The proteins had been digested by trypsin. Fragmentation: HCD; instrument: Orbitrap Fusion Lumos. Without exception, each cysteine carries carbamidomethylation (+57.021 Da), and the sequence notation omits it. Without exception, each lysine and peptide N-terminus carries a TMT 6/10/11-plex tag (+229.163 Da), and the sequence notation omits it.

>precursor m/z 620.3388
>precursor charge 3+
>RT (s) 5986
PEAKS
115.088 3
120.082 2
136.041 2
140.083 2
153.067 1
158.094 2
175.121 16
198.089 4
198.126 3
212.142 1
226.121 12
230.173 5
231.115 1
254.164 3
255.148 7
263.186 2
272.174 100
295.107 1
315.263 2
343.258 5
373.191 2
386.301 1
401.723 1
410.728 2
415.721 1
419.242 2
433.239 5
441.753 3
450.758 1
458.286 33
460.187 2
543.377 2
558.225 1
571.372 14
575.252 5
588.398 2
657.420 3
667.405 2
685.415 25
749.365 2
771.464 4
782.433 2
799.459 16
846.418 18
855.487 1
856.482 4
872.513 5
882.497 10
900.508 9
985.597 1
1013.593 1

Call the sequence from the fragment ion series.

The uncharged mass of the precursor at m/z 620.3388 (3+) is 1857.995 Da.

We read the y series from the C-terminus, starting from water plus a proton (19.018):
y1 175.121: +156.103 = R
y2 272.174: +97.053 = P
y? 749.365: +477.191 = a gap (residues unknown)
y? 846.418: +97.053 = P
Step from the last y ion to MH+: 1012.58 = a gap (residues unknown)

b series, read from the N-terminus, beginning at a proton (1.007):
b1 343.258: +342.251 = L/I with the terminal +229.16
b2 458.286: +115.028 = D
b3 571.372: +113.086 = L/I
b4 685.415: +114.043 = N
b5 799.459: +114.044 = N
b6 900.508: +101.049 = T
b7 1013.593: +113.085 = L/I

Combined: LDLNNTLP[477.191 Da]PR. These steps give only the mass of each gap. Any L could be I.

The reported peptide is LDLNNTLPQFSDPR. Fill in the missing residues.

477.191 = QFSD (calculated 477.186)
Total: 1857.979 Da calculated, 1857.995 Da from the precursor.

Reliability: 0.99
Explained peaks: 175.121 (y1), 272.174 (y2), 749.365 (y6), 846.418 (y7), 343.258 (b1), 458.286 (b2), 571.372 (b3), 685.415 (b4), 799.459 (b5), 900.508 (b6), 1013.593 (b7), 158.094 (y1-NH3), 254.164 (y2-H2O), 255.148 (y2-NH3), 667.405 (b4-H2O), 782.433 (b5-NH3), 882.497 (b6-H2O), 315.263 (a1), 543.377 (a3), 657.420 (a4), 771.464 (a5), 872.513 (a6), 985.597 (a7), 198.126 (int. PQ-CO), 226.121 (int. PQ), 373.191 (int. PQF), 575.252 (int. PQFSD), 120.082 (imm F), 230.173 (cleaved tag)